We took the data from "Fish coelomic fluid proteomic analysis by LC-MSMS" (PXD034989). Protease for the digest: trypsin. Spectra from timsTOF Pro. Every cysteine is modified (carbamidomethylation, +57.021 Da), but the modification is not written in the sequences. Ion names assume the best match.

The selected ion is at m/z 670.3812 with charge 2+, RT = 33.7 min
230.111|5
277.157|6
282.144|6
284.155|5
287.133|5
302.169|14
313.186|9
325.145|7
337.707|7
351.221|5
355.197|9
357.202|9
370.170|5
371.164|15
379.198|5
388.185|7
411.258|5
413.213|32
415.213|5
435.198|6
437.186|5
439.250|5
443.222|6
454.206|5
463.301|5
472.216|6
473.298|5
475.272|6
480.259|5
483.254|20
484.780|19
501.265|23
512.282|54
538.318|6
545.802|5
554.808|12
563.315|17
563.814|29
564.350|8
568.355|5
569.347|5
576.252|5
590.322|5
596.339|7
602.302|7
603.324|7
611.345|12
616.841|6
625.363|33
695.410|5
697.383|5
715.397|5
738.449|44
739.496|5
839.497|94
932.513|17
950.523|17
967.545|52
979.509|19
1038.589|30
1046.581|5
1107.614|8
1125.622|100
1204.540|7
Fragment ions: 413.213: y3; 512.282: y4; 625.363: y5; 738.449: y6; 839.497: y7; 967.545: y8; 1038.589: y9; 1125.622: y10; 563.315: y10^2; 302.169: b3; 501.265: b5; 715.397: b7; 950.523: y8-17; 475.272: y8-18^2; 1107.614: y10-18; 554.808: y10-17^2; 611.345: y11-17^2; 355.197: b4-18; 483.254: b5-18; 697.383: b7-18; 230.111: internal QT; 287.133: internal SAQ; 463.301: internal IIVH
Proposed sequence: TISAQTIIVHEK
Estimated confidence: 0.99
Close rivals: none close
Mods: none
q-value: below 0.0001
From protein: Elastase 3 like (ela3l, A0A6P6KBB2)
Residues: 99-110
Residues whose order the peaks leave open: T1-I2, H10-K12